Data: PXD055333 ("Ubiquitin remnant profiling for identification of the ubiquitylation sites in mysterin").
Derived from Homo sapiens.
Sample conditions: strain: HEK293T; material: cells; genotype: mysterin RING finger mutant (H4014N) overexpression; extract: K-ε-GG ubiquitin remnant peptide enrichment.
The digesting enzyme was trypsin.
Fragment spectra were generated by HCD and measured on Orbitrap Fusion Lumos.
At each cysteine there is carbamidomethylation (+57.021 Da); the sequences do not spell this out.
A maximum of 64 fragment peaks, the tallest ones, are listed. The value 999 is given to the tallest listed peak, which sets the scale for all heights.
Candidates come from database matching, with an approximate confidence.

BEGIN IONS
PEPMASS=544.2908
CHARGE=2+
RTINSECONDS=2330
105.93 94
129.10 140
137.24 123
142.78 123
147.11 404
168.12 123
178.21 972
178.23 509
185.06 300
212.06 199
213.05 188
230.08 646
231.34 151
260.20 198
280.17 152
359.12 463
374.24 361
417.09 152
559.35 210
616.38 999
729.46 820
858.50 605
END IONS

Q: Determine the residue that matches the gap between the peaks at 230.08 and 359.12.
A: Gap: 129.04 | Match: glutamate (E) | Residue mass: 129.04

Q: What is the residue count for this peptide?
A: The peptide has 8 residues.

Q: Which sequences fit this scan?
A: DNEIK[GG]NLK
Estimated confidence: near certain

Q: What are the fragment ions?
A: 129.10 y1-H2O, 147.11 y1, 212.06 b2-H2O, 213.05 b2-NH3, 230.08 b2, 260.20 y2, 359.12 b3, 374.24 y3, 616.38 y4, 729.46 y5, 858.50 y6

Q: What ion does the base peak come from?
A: The ion observed at m/z 616.38 is y4. It represents the last 4 residues (KNLK), charge 1+.

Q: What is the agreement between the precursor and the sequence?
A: Since the calculated m/z is 544.2907, the error works out to +0.1 ppm.

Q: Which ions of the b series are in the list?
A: b2 and b3.

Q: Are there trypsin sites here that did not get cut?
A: None present.